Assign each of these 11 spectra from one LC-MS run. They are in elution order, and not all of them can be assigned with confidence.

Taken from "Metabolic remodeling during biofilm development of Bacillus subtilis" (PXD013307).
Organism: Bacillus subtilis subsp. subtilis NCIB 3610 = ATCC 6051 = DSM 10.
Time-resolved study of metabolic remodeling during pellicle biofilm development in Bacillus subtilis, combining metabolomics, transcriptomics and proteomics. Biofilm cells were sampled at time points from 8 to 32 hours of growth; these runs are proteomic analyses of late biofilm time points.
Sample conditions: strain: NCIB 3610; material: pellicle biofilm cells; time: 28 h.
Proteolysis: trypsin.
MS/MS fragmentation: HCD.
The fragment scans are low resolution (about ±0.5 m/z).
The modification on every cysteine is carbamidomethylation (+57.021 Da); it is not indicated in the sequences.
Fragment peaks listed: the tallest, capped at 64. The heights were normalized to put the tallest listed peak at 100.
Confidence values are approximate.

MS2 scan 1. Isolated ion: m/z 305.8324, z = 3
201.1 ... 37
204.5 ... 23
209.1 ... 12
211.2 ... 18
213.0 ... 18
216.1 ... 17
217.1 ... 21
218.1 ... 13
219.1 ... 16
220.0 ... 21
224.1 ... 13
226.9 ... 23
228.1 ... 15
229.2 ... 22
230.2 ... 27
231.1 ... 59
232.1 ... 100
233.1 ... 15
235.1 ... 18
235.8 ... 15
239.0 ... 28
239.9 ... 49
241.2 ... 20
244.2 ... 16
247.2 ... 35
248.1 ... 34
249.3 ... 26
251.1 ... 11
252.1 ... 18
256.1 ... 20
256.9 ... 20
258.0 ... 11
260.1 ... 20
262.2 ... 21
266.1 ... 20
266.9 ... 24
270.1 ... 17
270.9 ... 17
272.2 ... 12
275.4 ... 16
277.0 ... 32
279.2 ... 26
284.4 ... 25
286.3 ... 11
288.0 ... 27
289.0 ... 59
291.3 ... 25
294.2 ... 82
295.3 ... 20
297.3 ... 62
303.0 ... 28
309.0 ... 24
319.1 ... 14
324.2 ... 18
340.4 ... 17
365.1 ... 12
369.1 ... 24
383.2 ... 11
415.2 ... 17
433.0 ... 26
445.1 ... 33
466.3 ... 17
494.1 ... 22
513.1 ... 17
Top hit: RHLSQM[Oxidation]K 0.30
Labelled peaks: 294.2 y2 or b2

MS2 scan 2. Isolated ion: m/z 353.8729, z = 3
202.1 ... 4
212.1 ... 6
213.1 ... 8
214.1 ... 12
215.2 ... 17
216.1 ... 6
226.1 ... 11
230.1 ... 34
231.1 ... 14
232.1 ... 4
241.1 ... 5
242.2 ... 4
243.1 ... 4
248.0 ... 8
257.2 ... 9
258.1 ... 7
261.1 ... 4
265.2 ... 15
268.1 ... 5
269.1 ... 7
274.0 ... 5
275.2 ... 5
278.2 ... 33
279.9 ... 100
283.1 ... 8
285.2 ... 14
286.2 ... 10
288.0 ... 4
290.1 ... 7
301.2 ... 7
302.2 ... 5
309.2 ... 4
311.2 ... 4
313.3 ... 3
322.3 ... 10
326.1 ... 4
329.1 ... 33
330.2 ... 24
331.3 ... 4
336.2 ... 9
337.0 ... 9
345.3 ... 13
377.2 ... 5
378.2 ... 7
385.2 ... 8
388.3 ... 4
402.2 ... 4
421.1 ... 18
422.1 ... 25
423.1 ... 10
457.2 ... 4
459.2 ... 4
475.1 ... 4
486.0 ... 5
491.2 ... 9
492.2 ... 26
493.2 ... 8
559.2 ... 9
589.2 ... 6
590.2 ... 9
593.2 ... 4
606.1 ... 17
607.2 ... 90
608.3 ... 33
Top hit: KELDDAIKK 0.90
Explained intensity: 8%
Bonds covered: 3 of 8
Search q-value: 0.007
Labelled peaks: 230.1 a2 or y4++, 257.2 y2-H2O, 275.2 y2, 345.3 y6++, 388.3 y3

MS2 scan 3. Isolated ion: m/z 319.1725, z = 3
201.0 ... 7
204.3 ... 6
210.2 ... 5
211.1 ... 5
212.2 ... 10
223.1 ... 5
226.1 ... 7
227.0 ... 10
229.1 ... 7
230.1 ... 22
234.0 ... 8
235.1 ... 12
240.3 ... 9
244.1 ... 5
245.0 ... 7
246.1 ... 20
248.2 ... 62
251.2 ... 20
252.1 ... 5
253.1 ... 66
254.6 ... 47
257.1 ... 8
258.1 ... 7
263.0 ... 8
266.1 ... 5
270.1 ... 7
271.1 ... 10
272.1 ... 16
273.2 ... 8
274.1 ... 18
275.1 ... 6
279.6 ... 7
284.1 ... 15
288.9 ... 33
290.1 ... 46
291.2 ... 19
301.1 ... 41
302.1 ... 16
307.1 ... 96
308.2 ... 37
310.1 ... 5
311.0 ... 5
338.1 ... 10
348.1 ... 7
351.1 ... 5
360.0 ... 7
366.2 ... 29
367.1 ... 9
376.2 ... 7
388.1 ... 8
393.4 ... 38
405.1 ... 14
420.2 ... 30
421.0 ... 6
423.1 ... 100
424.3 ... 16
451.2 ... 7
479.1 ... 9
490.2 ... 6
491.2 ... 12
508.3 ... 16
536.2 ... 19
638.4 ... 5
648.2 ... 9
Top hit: GLHDIICK 0.99
Explained intensity: 34%
Bonds covered: 5 of 7
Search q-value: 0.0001
Labelled peaks: 212.2 b4++, 290.1 b3-H2O, 307.1 y2, 393.4 y6++, 405.1 b7++ or b4-H2O, 420.2 y3, 421.0 y3 isotope, 423.1 b4, 424.3 b4 isotope, 536.2 b5, 648.2 y5

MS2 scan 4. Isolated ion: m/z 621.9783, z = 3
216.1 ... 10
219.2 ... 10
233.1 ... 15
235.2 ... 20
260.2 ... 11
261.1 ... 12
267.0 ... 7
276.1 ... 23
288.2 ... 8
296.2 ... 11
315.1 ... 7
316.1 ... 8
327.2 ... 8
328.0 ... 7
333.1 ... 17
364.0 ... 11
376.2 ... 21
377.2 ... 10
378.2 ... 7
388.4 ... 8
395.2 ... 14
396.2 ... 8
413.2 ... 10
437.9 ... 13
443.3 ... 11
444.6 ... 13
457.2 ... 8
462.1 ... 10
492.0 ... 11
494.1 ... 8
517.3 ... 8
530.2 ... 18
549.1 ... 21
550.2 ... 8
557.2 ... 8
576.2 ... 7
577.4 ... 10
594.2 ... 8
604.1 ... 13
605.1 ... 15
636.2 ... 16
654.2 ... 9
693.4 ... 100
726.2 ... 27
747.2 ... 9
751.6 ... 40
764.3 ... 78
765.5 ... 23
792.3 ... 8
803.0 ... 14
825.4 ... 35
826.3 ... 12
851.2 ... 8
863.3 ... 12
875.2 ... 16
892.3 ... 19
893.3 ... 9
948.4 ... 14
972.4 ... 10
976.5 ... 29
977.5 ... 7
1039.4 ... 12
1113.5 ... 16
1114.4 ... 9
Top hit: SKQGEPVVFQAGSSETGR 0.99
Explained intensity: 34%
Bonds covered: 10 of 17
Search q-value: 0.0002
Labelled peaks: 216.1 b2, 315.1 y3-H2O, 333.1 y3, 413.2 b8++, 462.1 y4, 530.2 b5, 549.1 y5, 550.2 y5 isotope, 577.4 b11-H2O++, 636.2 y6, 726.2 b7, 747.2 y8-NH3, 764.3 y8, 825.4 b8, 826.3 b8 isotope, 892.3 y9, 893.3 y9 isotope, 972.4 b9, 1039.4 y10

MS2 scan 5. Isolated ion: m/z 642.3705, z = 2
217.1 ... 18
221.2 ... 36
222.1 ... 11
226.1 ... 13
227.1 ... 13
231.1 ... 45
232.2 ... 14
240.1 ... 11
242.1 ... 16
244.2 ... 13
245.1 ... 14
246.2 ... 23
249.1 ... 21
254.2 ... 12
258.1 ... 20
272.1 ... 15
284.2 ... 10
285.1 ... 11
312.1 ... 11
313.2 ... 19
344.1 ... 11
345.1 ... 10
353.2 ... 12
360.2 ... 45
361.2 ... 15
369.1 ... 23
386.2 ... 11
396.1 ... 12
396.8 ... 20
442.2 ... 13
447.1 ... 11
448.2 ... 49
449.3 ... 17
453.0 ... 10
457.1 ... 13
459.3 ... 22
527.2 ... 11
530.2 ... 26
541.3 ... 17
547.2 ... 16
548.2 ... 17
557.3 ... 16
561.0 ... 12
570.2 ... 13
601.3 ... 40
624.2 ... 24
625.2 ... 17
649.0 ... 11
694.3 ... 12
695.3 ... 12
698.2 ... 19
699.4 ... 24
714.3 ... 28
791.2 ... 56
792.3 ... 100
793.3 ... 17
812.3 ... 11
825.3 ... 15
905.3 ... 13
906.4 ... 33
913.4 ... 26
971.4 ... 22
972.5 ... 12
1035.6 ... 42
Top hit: ALQEQLAAVNVK 0.99
Explained intensity: 26%
Bonds covered: 8 of 11
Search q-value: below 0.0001
Labelled peaks: 246.2 y2, 285.1 a3, 313.2 b3, 360.2 y3, 361.2 y3 isotope, 442.2 b4, 459.3 y4, 530.2 y5, 570.2 b5, 601.3 y6, 714.3 y7, 825.3 b8, 906.4 b9-H2O, 971.4 y9, 972.5 y9 isotope

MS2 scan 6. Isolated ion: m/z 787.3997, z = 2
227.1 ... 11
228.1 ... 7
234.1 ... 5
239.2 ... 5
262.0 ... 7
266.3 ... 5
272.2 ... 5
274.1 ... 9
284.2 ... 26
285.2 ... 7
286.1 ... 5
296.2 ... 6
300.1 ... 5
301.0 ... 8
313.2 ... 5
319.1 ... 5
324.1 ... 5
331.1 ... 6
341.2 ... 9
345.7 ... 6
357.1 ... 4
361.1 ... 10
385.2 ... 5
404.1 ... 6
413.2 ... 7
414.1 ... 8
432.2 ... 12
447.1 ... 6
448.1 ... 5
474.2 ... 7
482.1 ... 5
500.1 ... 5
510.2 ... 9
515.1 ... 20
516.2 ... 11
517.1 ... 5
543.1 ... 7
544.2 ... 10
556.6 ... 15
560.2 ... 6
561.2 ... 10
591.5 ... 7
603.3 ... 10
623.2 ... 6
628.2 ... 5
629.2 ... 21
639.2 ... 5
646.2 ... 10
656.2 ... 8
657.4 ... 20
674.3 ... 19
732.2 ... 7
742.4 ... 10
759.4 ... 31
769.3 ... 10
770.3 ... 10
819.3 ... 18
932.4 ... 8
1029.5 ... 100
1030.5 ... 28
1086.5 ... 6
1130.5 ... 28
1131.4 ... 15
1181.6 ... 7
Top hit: GLICTPLSEEIADR 0.99
Explained intensity: 43%
Bonds covered: 10 of 13
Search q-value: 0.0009
Labelled peaks: 266.3 b3-H2O, 272.2 y2-H2O, 284.2 b3, 361.1 y3, 474.2 y4, 603.3 y5, 646.2 y11++, 732.2 y6, 759.4 y13++, 819.3 y7, 932.4 y8, 1029.5 y9, 1030.5 y9 isotope, 1130.5 y10, 1131.4 y10 isotope

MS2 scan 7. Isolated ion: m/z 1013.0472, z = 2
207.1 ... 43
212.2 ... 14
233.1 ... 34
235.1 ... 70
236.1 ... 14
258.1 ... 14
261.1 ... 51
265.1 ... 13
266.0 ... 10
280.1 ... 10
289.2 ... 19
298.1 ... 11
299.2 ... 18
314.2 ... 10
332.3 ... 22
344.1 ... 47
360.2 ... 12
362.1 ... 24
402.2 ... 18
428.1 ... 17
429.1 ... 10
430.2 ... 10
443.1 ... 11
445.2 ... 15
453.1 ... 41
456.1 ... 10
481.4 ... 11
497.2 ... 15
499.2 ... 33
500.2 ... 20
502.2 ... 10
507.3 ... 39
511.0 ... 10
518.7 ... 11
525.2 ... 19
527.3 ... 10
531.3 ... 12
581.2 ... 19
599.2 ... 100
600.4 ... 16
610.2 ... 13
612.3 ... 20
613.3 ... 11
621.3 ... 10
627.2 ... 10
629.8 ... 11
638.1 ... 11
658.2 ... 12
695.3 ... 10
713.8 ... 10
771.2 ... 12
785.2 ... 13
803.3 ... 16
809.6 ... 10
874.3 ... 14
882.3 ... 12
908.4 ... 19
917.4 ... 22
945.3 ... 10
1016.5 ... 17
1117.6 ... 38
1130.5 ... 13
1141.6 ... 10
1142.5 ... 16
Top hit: M[Oxidation]LTYIGNVTVNGFPGIGKK 0.99
Explained intensity: 46%
Bonds covered: 12 of 18
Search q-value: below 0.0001
Labelled peaks: 233.1 a2, 258.1 y2-NH3, 261.1 b2, 314.2 y3-H2O, 332.3 y3, 344.1 b3-H2O, 362.1 b3, 428.1 y4-NH3, 445.2 y4, 497.2 a4, 502.2 y5, 507.3 b4-H2O, 525.2 b4, 599.2 y6, 600.4 y6 isotope, 610.2 a5, 695.3 b6, 803.3 y8, 908.4 b8, 917.4 y9, 1016.5 y10, 1117.6 y11

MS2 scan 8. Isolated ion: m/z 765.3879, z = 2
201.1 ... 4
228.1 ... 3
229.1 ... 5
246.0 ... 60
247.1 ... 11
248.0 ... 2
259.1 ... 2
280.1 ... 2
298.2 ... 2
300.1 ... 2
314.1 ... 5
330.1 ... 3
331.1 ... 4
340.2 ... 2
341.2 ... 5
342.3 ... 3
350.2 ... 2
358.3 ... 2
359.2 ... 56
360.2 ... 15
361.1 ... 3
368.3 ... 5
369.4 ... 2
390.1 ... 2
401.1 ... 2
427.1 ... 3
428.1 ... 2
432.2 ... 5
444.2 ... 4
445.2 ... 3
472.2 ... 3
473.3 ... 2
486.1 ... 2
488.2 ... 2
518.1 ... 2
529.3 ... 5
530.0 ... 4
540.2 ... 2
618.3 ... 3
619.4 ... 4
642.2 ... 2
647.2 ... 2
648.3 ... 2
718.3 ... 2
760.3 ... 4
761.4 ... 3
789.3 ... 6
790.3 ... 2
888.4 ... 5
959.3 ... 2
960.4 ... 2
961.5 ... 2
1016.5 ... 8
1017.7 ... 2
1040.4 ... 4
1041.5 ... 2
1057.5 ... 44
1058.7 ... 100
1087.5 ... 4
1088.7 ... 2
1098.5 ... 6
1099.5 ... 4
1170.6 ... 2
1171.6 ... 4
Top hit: M[Oxidation]FHPIEEALDALK 0.65
Labelled peaks: 314.1 y3-NH3, 331.1 y3, 432.2 b3, 618.3 y11++, 642.2 b5, 888.4 y8, 1098.5 y10, 1099.5 y10 isotope

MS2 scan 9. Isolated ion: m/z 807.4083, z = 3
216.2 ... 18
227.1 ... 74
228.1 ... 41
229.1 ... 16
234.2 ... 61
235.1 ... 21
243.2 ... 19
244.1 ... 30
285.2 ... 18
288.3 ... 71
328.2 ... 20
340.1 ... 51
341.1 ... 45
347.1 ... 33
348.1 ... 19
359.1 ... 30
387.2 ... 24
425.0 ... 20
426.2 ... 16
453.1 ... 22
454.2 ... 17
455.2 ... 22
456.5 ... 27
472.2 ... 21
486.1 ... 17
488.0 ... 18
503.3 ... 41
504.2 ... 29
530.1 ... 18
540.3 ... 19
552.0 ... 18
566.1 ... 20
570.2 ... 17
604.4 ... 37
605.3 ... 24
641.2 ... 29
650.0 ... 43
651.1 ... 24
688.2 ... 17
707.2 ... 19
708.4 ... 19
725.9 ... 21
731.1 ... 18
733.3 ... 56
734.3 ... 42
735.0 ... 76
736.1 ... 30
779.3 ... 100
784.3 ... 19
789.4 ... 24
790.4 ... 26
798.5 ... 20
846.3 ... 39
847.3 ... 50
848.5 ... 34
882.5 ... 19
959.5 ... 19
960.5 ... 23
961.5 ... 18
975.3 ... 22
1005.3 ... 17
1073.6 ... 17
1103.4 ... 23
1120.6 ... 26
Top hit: QDDLWFFPTGHAQVVLYDLR 0.90
Explained intensity: 22%
Bonds covered: 8 of 19
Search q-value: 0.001
Labelled peaks: 216.2 a2, 244.1 b2, 288.3 y2, 359.1 b3, 455.2 b4-NH3, 472.2 b4, 503.3 y8++, 604.4 b10++, 688.2 y17+++, 708.4 b12++, 735.0 y13++, 882.5 y15++, 975.3 y16++

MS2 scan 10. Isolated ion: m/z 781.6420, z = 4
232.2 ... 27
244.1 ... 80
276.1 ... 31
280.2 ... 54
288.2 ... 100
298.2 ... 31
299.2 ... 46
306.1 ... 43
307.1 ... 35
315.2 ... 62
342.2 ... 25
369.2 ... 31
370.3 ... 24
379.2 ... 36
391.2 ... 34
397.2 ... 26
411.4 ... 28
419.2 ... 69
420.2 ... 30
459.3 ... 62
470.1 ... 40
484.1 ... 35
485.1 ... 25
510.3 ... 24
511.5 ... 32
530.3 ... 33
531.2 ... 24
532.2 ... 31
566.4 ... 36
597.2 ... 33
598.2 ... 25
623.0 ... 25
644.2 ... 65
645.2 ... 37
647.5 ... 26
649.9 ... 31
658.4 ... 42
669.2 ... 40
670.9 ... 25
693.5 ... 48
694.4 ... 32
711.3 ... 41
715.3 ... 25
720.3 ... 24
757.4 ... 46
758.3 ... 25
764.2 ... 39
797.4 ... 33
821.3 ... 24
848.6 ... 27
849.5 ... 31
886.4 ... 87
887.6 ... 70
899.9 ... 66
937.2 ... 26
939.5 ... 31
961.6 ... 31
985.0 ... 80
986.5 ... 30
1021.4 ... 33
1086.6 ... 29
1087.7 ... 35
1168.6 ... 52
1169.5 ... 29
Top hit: TAAAIFEEHNFQQAVQAVFSLTHIYCK 0.90
Explained intensity: 19%
Bonds covered: 8 of 26
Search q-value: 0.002
Labelled peaks: 244.1 b3, 307.1 y2, 315.2 b4, 411.4 y6++, 470.1 y3, 720.3 y5, 821.3 y6, 937.2 y23+++, 1021.4 y8, 1086.6 b20-H2O++, 1168.6 y9, 1169.5 y9 isotope

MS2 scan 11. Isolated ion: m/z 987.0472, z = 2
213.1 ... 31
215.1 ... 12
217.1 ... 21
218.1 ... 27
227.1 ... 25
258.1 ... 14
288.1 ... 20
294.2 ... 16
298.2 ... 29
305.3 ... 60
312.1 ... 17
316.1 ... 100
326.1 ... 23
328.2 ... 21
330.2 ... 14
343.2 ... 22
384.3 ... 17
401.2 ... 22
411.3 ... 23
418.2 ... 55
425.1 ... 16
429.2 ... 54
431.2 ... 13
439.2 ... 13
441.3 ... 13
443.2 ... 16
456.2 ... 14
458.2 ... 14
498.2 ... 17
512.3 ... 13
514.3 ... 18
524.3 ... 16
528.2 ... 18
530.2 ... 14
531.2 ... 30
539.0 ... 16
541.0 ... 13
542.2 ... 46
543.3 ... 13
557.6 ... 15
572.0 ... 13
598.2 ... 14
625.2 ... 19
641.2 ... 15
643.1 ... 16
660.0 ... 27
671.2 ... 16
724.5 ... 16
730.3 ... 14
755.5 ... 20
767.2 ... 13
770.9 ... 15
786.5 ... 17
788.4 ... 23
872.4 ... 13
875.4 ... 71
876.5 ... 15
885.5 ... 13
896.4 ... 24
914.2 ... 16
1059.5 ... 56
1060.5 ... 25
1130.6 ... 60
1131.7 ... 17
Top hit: TDVLLTEAAALSQEILSAK 0.99
Explained intensity: 55%
Bonds covered: 12 of 18
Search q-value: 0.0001
Labelled peaks: 217.1 b2, 218.1 y2, 288.1 a3 or y3-NH3, 298.2 b3-H2O, 305.3 y3, 316.1 b3, 401.2 a4 or y4-NH3, 411.3 b4-H2O, 418.2 y4, 429.2 b4, 514.3 a5 or y5-NH3, 524.3 b5-H2O, 531.2 y5, 542.2 b5, 543.3 b5 isotope, 788.4 y7, 875.4 y8, 876.5 y8 isotope, 896.4 b9-H2O, 1059.5 y10, 1060.5 y10 isotope, 1130.6 y11, 1131.7 y11 isotope